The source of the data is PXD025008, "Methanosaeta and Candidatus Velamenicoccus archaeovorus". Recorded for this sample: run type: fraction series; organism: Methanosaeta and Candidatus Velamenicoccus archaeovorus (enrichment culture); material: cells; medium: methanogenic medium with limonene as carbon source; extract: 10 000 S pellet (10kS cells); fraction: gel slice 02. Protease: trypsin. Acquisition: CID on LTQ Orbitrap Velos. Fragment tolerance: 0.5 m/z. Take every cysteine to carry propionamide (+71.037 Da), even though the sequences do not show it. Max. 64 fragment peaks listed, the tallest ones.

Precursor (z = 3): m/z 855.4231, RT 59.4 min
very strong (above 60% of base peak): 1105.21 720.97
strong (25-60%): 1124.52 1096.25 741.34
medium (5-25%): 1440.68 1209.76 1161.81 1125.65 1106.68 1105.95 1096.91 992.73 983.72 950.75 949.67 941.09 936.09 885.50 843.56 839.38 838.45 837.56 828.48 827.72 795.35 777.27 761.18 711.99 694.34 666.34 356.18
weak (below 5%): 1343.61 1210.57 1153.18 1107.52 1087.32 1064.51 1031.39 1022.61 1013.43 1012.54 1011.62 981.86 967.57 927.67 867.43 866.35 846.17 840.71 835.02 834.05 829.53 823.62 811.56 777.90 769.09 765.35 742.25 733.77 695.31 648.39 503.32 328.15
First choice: GGQIPQLTDTLPDTNM[Oxidation]TVYDQIK
Estimated confidence: 99%
Mods: oxidation on M16
Chemical formula: C110H178N28O40S
Error: -0.0 ppm
Cleavages seen: 12 of 22
Neutral mass: 2563.247 Da
Ion assignments:
| m/z | ion |
|---|---|
| 328.15 | a4 |
| 356.18 | b4 |
| 503.32 | y4 |
| 648.39 | y5-H2O |
| 666.34 | y5 |
| 694.34 | b7 |
| 695.31 | b7 isotope |
| 711.99 | y12-H2O 2+ |
| 720.97 | y12 2+ |
| 765.35 | y6 |
| 777.27 | y13 2+ |
| 795.35 | b8 |
| 866.35 | y7 |
| 885.50 | y15 2+ |
| 936.09 | y16 2+ |
| 941.09 | b18-H2O 2+ |
| 1011.62 | b10 |
| 1013.43 | y8 |
| 1096.25 | y19-H2O 2+ |
| 1105.21 | y19 2+ |
| 1124.52 | b11 |
| 1125.65 | b11 isotope |
| 1209.76 | b22 2+ |
| 1343.61 | y11 |
| 1440.68 | y12 |